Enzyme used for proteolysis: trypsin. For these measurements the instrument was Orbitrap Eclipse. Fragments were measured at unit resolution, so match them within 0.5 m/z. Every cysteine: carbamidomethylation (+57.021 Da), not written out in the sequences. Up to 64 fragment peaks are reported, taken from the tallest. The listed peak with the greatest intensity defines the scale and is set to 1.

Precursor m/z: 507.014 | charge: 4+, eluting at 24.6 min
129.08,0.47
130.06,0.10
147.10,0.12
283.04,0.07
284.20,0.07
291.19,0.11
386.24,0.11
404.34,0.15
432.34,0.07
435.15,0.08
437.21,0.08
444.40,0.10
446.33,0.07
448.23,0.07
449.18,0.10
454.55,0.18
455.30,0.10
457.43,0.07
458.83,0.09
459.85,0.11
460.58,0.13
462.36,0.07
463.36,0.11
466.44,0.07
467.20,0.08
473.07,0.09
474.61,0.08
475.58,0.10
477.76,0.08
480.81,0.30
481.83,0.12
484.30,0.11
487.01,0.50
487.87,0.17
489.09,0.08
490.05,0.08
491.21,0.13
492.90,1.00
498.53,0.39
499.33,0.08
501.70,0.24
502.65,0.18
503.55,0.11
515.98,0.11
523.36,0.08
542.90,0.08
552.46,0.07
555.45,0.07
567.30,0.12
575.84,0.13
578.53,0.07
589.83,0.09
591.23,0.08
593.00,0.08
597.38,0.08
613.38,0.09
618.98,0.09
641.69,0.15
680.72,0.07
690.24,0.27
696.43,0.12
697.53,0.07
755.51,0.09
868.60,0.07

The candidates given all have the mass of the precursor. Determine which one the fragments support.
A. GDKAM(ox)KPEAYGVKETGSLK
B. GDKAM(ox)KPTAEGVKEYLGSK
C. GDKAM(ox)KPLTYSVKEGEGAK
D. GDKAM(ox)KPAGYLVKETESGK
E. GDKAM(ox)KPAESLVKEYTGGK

Pick B, GDKAM(ox)KPTAEGVKEYLGSK.

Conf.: very high, 99%
Fragment ions: 147.10 = y1; 291.19 = y3; 404.34 = y4; 567.30 = y5; 696.43 = y6; 462.36 = y8(2+); 555.45 = y10(2+); 641.69 = y12(2+); 460.58 = y13(3+); 575.84 = y16(3+); 458.83 = b9(2+); 523.36 = b10(2+); 487.01 = b14(3+); 129.08 = y1-H2O; 386.24 = y4-H2O; 542.90 = b11-H2O(2+); 491.21 = a5 or y9(2+); 697.53 = y6 M+1